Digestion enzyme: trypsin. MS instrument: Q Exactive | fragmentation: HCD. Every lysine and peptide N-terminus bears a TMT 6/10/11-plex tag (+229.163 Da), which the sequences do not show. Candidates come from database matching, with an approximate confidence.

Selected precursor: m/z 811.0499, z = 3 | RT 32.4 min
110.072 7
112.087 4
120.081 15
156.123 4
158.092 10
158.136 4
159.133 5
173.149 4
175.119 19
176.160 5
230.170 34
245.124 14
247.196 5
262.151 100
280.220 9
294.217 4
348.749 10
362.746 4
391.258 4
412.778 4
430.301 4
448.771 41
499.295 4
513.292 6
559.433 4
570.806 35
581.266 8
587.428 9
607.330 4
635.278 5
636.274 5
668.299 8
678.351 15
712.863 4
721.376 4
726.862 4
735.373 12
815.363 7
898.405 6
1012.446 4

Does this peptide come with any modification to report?
Affirmative: oxidation on M10.

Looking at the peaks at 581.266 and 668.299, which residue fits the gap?
Spacing 87.033 -> serine (S), residue mass 87.032.

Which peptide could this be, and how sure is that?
{"KHGDEDTNNM(ox)FSGFDSR": 0.99}

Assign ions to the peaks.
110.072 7 Imm-H
112.087 4 Imm-R-NH3
120.081 15 Imm-F
156.123 4 n/a
158.092 10 y1-NH3
158.136 4 n/a
159.133 5 n/a
173.149 4 n/a
175.119 19 y1
176.160 5 n/a
230.170 34 whole tag
245.124 14 y2-NH3
247.196 5 n/a
262.151 100 y2
280.220 9 n/a
294.217 4 b1^2+
348.749 10 n/a
362.746 4 b2^2+
391.258 4 b3^2+
412.778 4 n/a
430.301 4 n/a
448.771 41 b4^2+
499.295 4 n/a
513.292 6 b5^2+
559.433 4 a1
570.806 35 b6^2+
581.266 8 y5
587.428 9 b1
607.330 4 n/a
635.278 5 n/a
636.274 5 n/a
668.299 8 y6
678.351 15 b8^2+
712.863 4 n/a
721.376 4 n/a
726.862 4 b9-NH3^2+
735.373 12 b9^2+
815.363 7 y7
898.405 6 y8-CH4SO
1012.446 4 y9-CH4SO

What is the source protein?
Cupin type-1 domain-containing protein (KIW84_032049, A0A9D4XTC5, Pisum sativum), residues 205 to 221.

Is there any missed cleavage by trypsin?
It contains 1, located after K1.

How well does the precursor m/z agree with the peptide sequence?
Compared with the calculated m/z (811.0498), the error amounts to +0.1 ppm.